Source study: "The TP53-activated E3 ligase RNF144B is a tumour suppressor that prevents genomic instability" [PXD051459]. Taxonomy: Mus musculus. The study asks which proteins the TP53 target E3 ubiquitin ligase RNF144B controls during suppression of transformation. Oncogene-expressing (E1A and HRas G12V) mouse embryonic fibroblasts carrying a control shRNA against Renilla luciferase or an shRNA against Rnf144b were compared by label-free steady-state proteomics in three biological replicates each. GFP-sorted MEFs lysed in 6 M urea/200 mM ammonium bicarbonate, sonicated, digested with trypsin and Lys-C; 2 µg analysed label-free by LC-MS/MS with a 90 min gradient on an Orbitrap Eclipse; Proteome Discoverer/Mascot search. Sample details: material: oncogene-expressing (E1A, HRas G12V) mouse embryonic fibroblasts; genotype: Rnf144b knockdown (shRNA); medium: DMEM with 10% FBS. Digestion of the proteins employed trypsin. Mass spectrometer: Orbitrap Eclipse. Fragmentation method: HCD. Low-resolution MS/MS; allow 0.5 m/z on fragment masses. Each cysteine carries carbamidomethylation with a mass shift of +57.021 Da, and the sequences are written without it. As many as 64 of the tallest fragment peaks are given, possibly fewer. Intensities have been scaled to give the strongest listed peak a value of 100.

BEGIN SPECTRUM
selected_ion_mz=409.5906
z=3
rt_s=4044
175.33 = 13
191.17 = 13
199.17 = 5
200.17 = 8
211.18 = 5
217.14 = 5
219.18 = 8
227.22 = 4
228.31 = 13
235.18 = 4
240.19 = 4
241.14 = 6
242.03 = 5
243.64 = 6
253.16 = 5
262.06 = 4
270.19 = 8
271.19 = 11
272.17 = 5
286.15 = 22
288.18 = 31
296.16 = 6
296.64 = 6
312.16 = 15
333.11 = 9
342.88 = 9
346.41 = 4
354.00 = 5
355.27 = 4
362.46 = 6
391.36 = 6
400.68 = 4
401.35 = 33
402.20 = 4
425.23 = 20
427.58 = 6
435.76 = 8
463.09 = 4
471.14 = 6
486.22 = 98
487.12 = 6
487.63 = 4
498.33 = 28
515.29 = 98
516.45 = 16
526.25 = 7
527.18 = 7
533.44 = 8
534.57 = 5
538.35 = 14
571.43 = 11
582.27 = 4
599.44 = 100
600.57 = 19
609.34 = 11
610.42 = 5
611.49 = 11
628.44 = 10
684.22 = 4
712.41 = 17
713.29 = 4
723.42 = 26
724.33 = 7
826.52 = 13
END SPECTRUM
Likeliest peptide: LRTDLLNIIR
Match probability: 99%
Could also be: none
Modified residues: none
Calculated monoisotopic mass: 1225.7507 Da
Intensity explained: 58%
Bonds covered: 6 of 9
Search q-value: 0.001
Protein match: Telomeric repeat-binding factor 2 (Terf2, O35144)
Peak annotations: 175.33 y1; 288.18 y2; 401.35 y3; 515.29 y4; 628.44 y5; 486.22 b4; 599.44 b5; 712.41 b6; 826.52 b7; 271.19 y2-NH3; 498.33 y4-NH3; 253.16 b2-NH3; 402.20 y3+i; 487.12 b4+i; 516.45 y4+i; 600.57 b5+i; 713.29 b6+i